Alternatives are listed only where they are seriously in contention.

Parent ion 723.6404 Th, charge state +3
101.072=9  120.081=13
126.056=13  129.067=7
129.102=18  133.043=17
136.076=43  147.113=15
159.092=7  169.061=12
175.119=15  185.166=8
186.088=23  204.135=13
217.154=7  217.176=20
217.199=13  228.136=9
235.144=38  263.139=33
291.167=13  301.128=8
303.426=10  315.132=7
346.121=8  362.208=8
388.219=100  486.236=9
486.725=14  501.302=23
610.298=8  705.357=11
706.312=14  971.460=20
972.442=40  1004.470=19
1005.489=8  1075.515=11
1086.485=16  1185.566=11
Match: GQC[Carbamidomethyl]GTC[Carbamidomethyl]TNNTADDC[Carbamidomethyl]ILPSGK (confidence 90%)
Elemental formula: C83H137N27O35S3
Intensity explained: 40%
Backbone bonds with an ion: 9 of 19
Order not fixed by the main ion series: G1-Q2, G4-T10, D12-I15
Identified fragments:
101.072=9(Imm-Q)  120.081=13(none)
126.056=13(none)  129.067=7(none)
129.102=18(y1-H2O)  133.043=17(Imm-C(cam))
136.076=43(none)  147.113=15(y1)
159.092=7(none)  169.061=12(b2-NH3)
175.119=15(none)  185.166=8(none)
186.088=23(b2)  204.135=13(y2)
217.154=7(none)  217.176=20(none)
217.199=13(none)  228.136=9(none)
235.144=38(none)  263.139=33(none)
291.167=13(y3)  301.128=8(none)
303.426=10(none)  315.132=7(none)
346.121=8(b3)  362.208=8(none)
388.219=100(y4)  486.236=9(none)
486.725=14(none)  501.302=23(y5)
610.298=8(none)  705.357=11(none)
706.312=14(none)  971.460=20(none)
972.442=40(none)  1004.470=19(y9)
1005.489=8(none)  1075.515=11(y10)
1086.485=16(none)  1185.566=11(none)

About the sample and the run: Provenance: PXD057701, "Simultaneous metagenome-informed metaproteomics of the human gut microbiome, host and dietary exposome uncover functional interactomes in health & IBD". Species listed for the study: Homo sapiens and Mus musculus. Proteolysis: trypsin. Dissociation method: HCD.